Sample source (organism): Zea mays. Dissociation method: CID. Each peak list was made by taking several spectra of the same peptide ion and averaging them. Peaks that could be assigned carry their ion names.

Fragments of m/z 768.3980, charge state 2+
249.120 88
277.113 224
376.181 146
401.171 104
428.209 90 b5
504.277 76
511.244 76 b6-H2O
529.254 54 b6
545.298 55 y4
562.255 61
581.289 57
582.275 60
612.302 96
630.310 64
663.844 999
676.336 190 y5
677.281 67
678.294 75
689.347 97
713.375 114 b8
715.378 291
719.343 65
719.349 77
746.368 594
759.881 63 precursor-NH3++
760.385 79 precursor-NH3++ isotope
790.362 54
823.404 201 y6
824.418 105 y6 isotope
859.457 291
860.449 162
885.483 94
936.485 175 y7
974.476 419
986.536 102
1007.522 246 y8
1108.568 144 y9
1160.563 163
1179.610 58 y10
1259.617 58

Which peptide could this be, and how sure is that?
VAEGATALFMEQLR (near certain, 99%)

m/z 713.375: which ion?
Ion b8 is the peak at m/z 713.375: the first 8 residues (VAEGATAL), charge 1+.

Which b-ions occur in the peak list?
b5, b6 and b8.

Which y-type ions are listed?
y4, y5, y6, y7, y8, y9 and y10.